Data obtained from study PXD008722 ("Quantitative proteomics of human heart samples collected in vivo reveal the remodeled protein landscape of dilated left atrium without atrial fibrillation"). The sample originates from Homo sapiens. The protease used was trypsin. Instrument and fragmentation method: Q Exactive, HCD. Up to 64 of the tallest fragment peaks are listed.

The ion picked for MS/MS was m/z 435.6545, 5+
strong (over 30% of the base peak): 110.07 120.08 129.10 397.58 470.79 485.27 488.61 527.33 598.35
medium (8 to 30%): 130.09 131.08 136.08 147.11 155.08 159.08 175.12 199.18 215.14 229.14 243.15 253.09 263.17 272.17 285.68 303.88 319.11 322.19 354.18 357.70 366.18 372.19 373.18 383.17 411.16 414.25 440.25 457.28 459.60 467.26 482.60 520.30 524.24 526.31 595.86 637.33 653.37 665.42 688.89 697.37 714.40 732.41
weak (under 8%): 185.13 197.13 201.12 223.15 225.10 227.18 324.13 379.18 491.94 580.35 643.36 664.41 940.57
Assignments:
Imm-H	110.07
internal-SA-CO	131.08
internal-SA	159.08
y1	175.12
internal-IA	185.13
internal-IL-CO	199.18
internal-LS	201.12
internal-DH-CO	225.10
internal-IL	227.18
b3	243.15
internal-DH	253.09
y2	272.17
y6^2	322.19
internal-ADH	324.13
b4-H2O	354.18
y7^2	357.70
internal-DHI	366.18
b4	372.19
y11^3	397.58
internal-SADH	411.16
y8^2	414.25
a5	457.28
y13^3	459.60
b5-H2O	467.26
y9^2	470.79
b5	485.27
y14^3	488.61
y15^3	526.31
y10^2	527.33
b6-H2O	580.35
y11^2	595.86
b6	598.35
y6	643.36
y12^2	653.37
y13^2	688.89
y7-NH3	697.37
y7	714.40
y14^2	732.41
y9	940.57
Top hit: GGKEILLSADHIIIATGGRPR (prob. 99%)
Modifications: none
Chemical formula: C95H164N30O28
Precursor mass error: +1.4 ppm
Intensity explained: 69%
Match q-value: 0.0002